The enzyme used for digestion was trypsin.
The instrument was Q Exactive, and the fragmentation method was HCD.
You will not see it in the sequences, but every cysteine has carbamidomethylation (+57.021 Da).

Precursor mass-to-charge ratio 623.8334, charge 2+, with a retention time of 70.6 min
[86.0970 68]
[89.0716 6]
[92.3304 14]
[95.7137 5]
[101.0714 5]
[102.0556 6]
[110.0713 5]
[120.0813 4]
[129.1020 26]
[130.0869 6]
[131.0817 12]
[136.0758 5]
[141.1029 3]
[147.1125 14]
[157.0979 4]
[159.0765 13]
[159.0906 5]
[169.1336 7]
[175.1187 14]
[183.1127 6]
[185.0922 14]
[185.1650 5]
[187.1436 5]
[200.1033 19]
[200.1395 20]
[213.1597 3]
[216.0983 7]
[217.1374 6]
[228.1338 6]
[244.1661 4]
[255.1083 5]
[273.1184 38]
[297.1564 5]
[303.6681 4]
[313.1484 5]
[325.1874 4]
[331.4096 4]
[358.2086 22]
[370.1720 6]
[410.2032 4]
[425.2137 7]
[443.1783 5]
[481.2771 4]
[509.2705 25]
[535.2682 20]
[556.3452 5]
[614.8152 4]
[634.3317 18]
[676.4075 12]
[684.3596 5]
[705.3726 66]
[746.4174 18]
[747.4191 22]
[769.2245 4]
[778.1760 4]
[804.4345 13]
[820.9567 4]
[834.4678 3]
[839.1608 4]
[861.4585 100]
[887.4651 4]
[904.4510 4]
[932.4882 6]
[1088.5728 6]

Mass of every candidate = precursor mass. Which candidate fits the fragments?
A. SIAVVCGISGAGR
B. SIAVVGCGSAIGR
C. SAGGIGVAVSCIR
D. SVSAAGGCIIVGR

C
Counting the matched b and y ions gives 2 for A, 1 for B, 10 for C and 1 for D.

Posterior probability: 99%
Annotated peaks:
86.0970: immonium L/I
129.1020: internal-GV-CO
131.0817: a2
157.0979: internal-GV
159.0765: b2
175.1187: y1
216.0983: b3
228.1338: internal-GGI
255.1083: b4-H2O
273.1184: b4
425.2137: b6-H2O
535.2682: y4
614.8152: parent-H2O++
634.3317: y5
705.3726: y6
804.4345: y7
861.4585: y8
1088.5728: y11